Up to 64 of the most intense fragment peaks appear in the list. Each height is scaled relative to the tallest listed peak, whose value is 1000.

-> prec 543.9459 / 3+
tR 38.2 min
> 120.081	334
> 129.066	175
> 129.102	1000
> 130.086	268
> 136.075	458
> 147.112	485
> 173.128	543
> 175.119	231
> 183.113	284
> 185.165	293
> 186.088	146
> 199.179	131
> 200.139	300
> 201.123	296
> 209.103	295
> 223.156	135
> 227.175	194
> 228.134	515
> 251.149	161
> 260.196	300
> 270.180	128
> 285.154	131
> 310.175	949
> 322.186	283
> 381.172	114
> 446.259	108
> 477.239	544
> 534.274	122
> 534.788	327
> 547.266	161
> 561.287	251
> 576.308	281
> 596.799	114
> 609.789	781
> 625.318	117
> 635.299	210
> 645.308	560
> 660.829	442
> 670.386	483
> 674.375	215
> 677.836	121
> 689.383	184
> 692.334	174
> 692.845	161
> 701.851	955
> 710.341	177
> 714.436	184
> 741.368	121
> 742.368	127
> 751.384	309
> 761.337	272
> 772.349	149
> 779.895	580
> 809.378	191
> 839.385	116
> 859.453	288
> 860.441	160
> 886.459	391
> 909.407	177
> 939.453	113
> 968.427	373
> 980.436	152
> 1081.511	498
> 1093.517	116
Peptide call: AGVLAHLEEERDYK [99%]
Modified residues: none; Elemental formula: C71H112N20O24; Monoisotopic mass: 1628.8158 Da; Explained intensity: 55%; Cleavages seen: 11 of 13; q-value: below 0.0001; Measured neutral mass: 1628.816 Da
Labelled peaks: 129.102 is y1-H2O, 701.851 is y11++, 310.175 is y2, 609.789 is y9++, 779.895 is y13++, 645.308 is y10++, 228.134 is b3, 1081.511 is y8, 147.112 is y1, 136.075 is immonium Y, 660.829 is b12++, 968.427 is y7, 751.384 is y12++, 200.139 is a3, 209.103 is int AH, 322.186 is int LAH, 130.086 is y1-NH3, 710.341 is y5, 129.066 is b2, 692.334 is y5-H2O, 251.149 is int HL, 692.845 is y11-H2O++, 223.156 is int HL-CO, 270.180 is int GVL, 742.368 is b13++, 839.385 is y6
Probably mixed in: QVGQIDADLK (2+, m/z 543.79): 260.196 is y2, 285.154 is b3, 446.259 is y4, 561.287 is y5, 674.375 is y6, 859.453 is y8

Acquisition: The specimen is from Nasonia vitripennis. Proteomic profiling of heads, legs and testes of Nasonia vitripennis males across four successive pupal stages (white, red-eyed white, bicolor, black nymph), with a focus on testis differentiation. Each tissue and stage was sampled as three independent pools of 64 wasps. Enzyme: trypsin. Acquired on Q Exactive HF.